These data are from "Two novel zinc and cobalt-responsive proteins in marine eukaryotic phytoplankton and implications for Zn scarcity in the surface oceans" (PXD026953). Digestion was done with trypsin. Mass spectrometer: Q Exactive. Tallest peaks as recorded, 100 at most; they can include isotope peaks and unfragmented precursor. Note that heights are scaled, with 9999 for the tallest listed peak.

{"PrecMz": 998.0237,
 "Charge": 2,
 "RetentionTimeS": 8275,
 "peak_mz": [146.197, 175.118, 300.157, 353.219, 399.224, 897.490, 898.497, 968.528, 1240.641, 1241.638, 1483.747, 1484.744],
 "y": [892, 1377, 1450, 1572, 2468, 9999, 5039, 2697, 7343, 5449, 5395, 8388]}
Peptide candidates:
- EIGVIGWGSQAPAQAQNLR (prob. 90%)
Molecular formula: C87H139N27O27
Calculated mass: 1994.0334 Da
Matched intensity: 95%
Cleavages seen: 7 of 18
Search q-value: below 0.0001
Protein match: Ketol-acid reductoisomerase, chloroplastic (THAPSDRAFT_23228, B8C486)
Location: 77-95
Measured neutral mass: 1994.033 Da
Explained peaks: 897.490 = y8, 1484.744 = y14 isotope, 1240.641 = y12, 1241.638 = y12 isotope, 1483.747 = y14, 898.497 = y8 isotope, 968.528 = y9, 399.224 = b4, 300.157 = b3, 175.118 = y1